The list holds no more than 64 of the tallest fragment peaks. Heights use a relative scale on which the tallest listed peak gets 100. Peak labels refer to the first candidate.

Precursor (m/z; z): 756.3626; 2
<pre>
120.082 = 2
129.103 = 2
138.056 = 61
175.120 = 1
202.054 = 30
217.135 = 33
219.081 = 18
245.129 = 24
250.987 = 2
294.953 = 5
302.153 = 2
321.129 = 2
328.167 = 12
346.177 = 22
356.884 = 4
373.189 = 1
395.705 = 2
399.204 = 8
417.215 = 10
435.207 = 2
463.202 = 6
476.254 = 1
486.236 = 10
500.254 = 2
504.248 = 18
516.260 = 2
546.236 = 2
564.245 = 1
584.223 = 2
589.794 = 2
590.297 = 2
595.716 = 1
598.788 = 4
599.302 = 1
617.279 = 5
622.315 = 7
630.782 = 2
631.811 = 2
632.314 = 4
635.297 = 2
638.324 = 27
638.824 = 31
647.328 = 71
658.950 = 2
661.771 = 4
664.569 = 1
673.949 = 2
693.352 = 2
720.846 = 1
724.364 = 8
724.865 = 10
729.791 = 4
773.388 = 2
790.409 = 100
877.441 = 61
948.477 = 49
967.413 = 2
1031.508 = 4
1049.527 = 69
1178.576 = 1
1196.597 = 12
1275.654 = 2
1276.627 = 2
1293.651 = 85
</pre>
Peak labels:
ion	m/z
y1	175.120
y6	622.315
y7	693.352
y8	790.409
y8²⁺	395.705
y9	877.441
y10	948.477
y11	1049.527
y12	1196.597
y13	1293.651
y13²⁺	647.328
y14²⁺	720.846
b2	219.081
b4	463.202
b5	564.245
y8-NH3	773.388
y11-H2O	1031.508
y11-H2O²⁺	516.260
y12-H2O	1178.576
y12-H2O²⁺	589.794
y13-NH3	1276.627
y13-H2O²⁺	638.324
b4-CH4SO	399.204
b5-CH4SO	500.254
b5-H2O	546.236
b6-H2O	617.279
a4	435.207
parent-CH4SO²⁺	724.364
PF-CO internal	217.135
PF internal	245.129
PFT-H2O internal	328.167
PFT internal	346.177
PFTA internal	417.215
PFTAS internal	504.248
imm(F)	120.082
y12-H2O²⁺ M+1	590.297
y13-H2O²⁺ M+1	638.824
parent-CH4SO²⁺ M+1	724.865
Peptide candidates:
1) AM(ox)PFTASPASSTTAR (near certain)
Elemental formula: C63H102N18O23S
Mass error: +1.4 ppm
Bond coverage: 10 of 14

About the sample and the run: This sample is of Homo sapiens origin. The fragmentation method was HCD.